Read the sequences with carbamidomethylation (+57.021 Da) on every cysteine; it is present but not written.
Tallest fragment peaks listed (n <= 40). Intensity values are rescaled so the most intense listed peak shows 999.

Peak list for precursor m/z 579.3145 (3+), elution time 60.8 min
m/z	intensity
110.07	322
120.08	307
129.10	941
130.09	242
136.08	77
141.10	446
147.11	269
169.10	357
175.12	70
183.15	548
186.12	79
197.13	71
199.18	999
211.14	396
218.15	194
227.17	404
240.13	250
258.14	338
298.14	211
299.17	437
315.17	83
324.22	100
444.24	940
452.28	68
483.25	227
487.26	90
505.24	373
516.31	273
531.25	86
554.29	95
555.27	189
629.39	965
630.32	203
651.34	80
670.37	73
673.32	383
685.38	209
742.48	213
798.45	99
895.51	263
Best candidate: [+43.0058]-FKGEPAPAPLLQPAEK 40%
Assignments:
110.07	322	n/a
120.08	307	immonium F
129.10	941	y1-H2O
130.09	242	y1-NH3
136.08	77	n/a
141.10	446	n/a
147.11	269	y1
169.10	357	n/a
175.12	70	n/a
183.15	548	n/a
186.12	79	n/a
197.13	71	n/a
199.18	999	n/a
211.14	396	n/a
218.15	194	n/a
227.17	404	n/a
240.13	250	int(APA)
258.14	338	y2-H2O
298.14	211	int(EPA)
299.17	437	n/a
315.17	83	int(KGE)
324.22	100	int(PLL)
444.24	940	y4
452.28	68	int(PLLQ)
483.25	227	n/a
487.26	90	n/a
505.24	373	b4
516.31	273	n/a
531.25	86	n/a
554.29	95	y5-H2O
555.27	189	y5-NH3
629.39	965	n/a
630.32	203	n/a
651.34	80	n/a
670.37	73	n/a
673.32	383	b6
685.38	209	y6
742.48	213	n/a
798.45	99	n/a
895.51	263	y8

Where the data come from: The sample was prepared from Streptomyces coelicolor A3(2). Sample details: strain: A3(2); material: 70S ribosome fraction; genotype: wblC deletion mutant; treatment: tetracycline; dose: 0.25 µg/ml; time: 2 h. Peptides were generated by digestion with trypsin. MS instrument: Q Exactive | fragmentation: HCD.